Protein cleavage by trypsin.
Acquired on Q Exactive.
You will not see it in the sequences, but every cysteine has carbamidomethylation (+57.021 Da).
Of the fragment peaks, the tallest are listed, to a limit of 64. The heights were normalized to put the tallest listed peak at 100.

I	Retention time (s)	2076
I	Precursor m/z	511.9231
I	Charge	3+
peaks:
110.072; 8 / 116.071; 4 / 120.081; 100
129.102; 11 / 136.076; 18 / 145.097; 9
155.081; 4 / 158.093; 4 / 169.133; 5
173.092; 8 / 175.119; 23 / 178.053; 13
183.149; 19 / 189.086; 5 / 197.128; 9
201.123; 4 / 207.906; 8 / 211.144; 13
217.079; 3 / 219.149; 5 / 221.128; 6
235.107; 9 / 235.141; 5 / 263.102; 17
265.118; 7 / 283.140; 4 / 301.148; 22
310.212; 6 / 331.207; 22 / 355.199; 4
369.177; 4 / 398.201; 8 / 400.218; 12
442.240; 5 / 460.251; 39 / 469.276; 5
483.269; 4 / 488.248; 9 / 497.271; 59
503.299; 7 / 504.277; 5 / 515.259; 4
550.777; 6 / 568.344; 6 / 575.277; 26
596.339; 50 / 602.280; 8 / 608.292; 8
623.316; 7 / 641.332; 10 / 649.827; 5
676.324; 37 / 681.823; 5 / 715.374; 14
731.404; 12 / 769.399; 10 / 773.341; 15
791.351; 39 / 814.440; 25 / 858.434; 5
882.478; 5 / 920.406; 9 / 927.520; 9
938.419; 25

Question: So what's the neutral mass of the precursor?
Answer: The m/z less the proton mass (1.00728), all multiplied by 3, is 1532.747 Da.

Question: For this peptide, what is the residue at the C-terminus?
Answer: Arginine, symbol R.

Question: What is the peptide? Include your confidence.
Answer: KGDPVVFDTDEGVR
Certainty: 99%

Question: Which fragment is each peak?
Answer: imm(F) at 120.08 | b5 at 497.27 | b6 at 596.34 | y7 at 791.35 | y4 at 460.25 | y6 at 676.32 | y5 at 575.28 | y8 at 938.42 | y1 at 175.12 | y3 at 331.21 | b3 at 301.15 | internal-FD at 263.10 | y7-18 at 773.34 | internal-PV at 197.13 | y8-18 at 920.41 | internal-FD-28 at 235.11 | b4 at 398.20 | b11(2+) at 602.28 | a6 at 568.34 | a5 at 469.28 | y4-18 at 442.24 | b8 at 858.43 | internal-PV-28 at 169.13 | internal-DT-28 at 189.09 | b3-18 at 283.14 | internal-GDPV at 369.18 | y1-17 at 158.09 | internal-DT at 217.08
Likely co-fragmented peptide: ATFDAM(+15.99)IQHTVER, charge 3, m/z 512.25; its peaks: b2 at 173.09 | y4 at 504.28 | y5 at 641.33 | y6 at 769.40 | y7 at 882.48